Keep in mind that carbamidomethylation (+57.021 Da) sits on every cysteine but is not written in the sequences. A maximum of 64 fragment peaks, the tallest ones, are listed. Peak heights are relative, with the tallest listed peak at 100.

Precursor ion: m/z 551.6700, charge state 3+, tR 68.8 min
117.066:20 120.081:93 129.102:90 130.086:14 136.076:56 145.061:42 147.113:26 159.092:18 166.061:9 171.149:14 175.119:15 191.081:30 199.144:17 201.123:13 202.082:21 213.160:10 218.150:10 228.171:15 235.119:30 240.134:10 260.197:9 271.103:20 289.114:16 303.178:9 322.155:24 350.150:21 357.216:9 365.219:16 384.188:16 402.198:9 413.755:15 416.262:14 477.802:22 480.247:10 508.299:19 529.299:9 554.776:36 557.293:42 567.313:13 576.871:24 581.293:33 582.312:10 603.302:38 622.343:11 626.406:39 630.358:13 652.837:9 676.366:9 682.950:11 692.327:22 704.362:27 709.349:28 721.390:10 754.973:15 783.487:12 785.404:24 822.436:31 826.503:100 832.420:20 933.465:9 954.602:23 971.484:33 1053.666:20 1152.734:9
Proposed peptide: SGGSLVVVKPGEAVLIK
Match confidence: 0.99
Chemical formula: C75H133N19O22 | Calculated mass: 1651.9873 Da | Mass error: +0.6 ppm | Cleavages seen: 11 of 16 | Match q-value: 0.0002 | Protein: Copper oxidase (EHO51_20020, A0A3G8MDN6) | Location: 61-77 | Observed mass: 1651.988 Da | Residues the ladder does not order: P10-L15
Peak identities:
m/z 147.113: y1
m/z 260.197: y2
m/z 826.503: y8
m/z 413.755: y8++
m/z 954.602: y9
m/z 477.802: y9++
m/z 1053.666: y10
m/z 1152.734: y11
m/z 576.871: y11++
m/z 626.406: y12++
m/z 682.950: y13++
m/z 754.973: y15++
m/z 783.487: y16++
m/z 145.061: b2
m/z 202.082: b3
m/z 289.114: b4
m/z 402.198: b5
m/z 129.102: y1-H2O
m/z 130.086: y1-NH3
m/z 271.103: b4-H2O
m/z 384.188: b5-H2O
m/z 117.066: a2
m/z 357.216: int(GSLV)
m/z 567.313: int(PGEAVL)

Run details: The sample originates from Methylocystis hydrogenophila. Experimental condition: strain: SC2; material: cells. Digested with trypsin. The mass spectrometer was Q Exactive.